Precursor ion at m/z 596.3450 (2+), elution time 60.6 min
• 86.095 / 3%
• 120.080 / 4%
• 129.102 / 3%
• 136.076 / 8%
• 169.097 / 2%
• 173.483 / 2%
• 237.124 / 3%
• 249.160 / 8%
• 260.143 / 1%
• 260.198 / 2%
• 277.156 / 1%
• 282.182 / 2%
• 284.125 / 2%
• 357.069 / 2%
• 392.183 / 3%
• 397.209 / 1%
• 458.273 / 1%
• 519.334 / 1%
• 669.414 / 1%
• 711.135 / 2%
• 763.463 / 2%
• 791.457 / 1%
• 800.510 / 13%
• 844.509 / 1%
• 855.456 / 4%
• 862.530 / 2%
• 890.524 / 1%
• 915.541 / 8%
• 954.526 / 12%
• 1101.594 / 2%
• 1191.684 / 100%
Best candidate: YIDPAIMKKL (prob. 0.90)
Modified residues: none | Cleavages seen: 4 of 9 | Protein match: GTP-binding protein 4 (GTPBP4, Q9BZE4) | Location: 441-450 | Protein's organism: Homo sapiens | Order taken from the database: Y1-I2, P4-I6, M7-K8, K9-L10
Annotated peaks:
- y2 +KL, 260.198
- y4 +MK, 519.334
- y7 +PAI, 800.510
- y8 +D, 915.541
- y8(2+), 458.273
- b2 +YI, 277.156
- b3 +D, 392.183
- a2, 249.160
- parent, 1191.684
- internal-PAI, 282.182
- internal-DPA, 284.125
- internal-IDPA, 397.209
- internal-PAIMKK, 669.414
- Imm-L/I, 86.095
- Imm-Y, 136.076

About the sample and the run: This one is from Homo sapiens. Sample preparation did not include digestion with a protease. These spectra were measured on Orbitrap Fusion.